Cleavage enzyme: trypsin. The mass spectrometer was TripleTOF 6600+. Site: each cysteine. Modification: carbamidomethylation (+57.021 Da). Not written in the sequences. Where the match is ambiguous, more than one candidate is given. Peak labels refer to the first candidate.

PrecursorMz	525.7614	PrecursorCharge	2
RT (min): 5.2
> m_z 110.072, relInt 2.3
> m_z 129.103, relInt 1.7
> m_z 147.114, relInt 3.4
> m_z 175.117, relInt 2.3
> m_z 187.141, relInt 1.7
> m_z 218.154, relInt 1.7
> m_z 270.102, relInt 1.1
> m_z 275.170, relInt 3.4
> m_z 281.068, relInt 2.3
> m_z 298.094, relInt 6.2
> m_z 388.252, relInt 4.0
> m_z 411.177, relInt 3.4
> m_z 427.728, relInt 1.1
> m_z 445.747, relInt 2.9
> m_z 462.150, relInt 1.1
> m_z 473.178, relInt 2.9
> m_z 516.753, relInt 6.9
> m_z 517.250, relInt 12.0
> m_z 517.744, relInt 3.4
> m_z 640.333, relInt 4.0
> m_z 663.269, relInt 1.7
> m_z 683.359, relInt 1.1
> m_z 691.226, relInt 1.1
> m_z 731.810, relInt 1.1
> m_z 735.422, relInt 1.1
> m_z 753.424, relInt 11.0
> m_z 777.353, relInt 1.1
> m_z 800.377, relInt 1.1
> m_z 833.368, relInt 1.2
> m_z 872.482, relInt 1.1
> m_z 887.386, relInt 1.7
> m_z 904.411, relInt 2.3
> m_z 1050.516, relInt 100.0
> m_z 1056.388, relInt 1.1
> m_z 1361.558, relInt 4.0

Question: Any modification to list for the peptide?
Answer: No modification to report.

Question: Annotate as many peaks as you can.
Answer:
- 147.114: y1
- 275.170: y3
- 388.252: y4
- 640.333: y6
- 753.424: y7
- 445.747: y8++
- 298.094: b2
- 411.177: b3
- 663.269: b5
- 833.368: b7
- 904.411: b8
- 129.103: y1-H2O
- 735.422: y7-H2O
- 872.482: y8-H2O
- 270.102: a2
- 516.753: precursor-H2O++
- 517.250: precursor-NH3++
- 1050.516: precursor
- 110.072: H immonium

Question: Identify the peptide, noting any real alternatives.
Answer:
1. CHLDHLGAK [99%]